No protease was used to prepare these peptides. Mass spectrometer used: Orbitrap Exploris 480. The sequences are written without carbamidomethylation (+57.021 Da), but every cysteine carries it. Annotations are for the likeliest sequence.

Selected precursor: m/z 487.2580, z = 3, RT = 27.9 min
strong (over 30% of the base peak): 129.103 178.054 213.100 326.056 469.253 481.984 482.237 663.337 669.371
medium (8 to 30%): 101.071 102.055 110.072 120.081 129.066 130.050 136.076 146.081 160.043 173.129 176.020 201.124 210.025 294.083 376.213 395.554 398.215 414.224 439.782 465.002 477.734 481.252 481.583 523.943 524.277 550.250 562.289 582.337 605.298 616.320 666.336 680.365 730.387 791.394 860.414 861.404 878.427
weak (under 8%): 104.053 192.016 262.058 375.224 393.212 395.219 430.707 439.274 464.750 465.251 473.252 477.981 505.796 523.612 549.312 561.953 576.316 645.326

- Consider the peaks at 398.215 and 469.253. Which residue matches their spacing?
  The distance between the peaks is 71.038, which fits the residue mass of alanine (A), 71.037.

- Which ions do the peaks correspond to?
  213.10,y2
398.22,y4
469.25,y5
582.34,y6
669.37,y7
666.34,y12(2+)
550.25,b4
663.34,b5
791.39,b6
878.43,b7
645.33,b5-H2O
860.41,b7-H2O
861.40,b7-NH3
430.71,b7-H2O(2+)
393.21,a3
481.25,prec-H2O(3+)
481.58,prec-NH3(3+)
730.39,prec(2+)
101.07,Imm-Q
102.06,Imm-E
110.07,Imm-H
136.08,Imm-Y

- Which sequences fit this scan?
  KYEELQSLAGKHG (99%)

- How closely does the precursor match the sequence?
  Compared with the calculated m/z (487.2562), the error amounts to +3.7 ppm.

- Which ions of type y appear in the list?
  y2, y4, y5, y6, y7 and y12.

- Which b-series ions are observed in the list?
  b4, b5, b6 and b7.